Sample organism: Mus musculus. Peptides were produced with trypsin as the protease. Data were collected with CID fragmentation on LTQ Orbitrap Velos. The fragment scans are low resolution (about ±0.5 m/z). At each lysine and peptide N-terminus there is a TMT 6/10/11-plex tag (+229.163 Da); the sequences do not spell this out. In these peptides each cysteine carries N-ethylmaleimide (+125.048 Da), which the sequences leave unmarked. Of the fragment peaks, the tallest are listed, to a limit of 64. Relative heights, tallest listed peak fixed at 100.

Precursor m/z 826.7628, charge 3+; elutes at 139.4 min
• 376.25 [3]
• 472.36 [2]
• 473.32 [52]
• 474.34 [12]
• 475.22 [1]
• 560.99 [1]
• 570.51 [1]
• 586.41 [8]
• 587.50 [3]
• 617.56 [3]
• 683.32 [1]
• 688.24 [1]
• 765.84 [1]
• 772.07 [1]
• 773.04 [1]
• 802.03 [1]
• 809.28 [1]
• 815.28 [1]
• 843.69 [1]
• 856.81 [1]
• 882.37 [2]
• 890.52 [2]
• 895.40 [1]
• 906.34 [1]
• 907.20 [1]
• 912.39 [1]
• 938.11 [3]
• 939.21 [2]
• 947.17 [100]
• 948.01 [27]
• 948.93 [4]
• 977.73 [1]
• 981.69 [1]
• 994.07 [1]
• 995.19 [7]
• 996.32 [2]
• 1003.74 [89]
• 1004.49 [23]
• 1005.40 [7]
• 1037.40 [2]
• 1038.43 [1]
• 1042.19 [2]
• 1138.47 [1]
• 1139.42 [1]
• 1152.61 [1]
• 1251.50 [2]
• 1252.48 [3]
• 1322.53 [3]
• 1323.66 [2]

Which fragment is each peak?
947.17 [b14++]; 1003.74 [b15++]; 473.32 [y2]; 474.34 [y2 M+1]; 586.41 [y3]; 376.25 [y1]; 587.50 [y3 M+1]; 1322.53 [b10]; 1251.50 [b9]; 1037.40 [b7]; 1323.66 [b10 M+1]; 1038.43 [b7 M+1]

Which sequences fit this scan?
1) FLDGDEMTLADCNLLPK 0.99